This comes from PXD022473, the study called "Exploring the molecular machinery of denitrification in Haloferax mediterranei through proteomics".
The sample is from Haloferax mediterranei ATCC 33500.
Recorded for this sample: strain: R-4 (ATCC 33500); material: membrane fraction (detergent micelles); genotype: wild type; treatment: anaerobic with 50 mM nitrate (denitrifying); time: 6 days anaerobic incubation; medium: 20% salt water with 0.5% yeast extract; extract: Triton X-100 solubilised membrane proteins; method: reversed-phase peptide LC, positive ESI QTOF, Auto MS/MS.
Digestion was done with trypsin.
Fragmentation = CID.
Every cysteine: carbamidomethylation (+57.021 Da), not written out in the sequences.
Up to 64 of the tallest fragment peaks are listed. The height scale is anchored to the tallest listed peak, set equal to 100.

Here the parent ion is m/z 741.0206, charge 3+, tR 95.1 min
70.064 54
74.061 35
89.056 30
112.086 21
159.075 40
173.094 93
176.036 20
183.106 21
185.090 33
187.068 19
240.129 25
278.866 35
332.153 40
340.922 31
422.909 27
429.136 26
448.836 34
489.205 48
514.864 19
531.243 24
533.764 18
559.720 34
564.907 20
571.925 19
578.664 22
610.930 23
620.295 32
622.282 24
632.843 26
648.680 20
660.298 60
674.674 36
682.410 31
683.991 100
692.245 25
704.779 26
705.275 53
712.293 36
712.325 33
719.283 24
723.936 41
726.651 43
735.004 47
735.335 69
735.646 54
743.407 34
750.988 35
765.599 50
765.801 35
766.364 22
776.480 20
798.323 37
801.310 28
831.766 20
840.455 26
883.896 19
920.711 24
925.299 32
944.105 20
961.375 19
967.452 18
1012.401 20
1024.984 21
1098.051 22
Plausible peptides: unassigned
Neutral mass: 2220.040 Da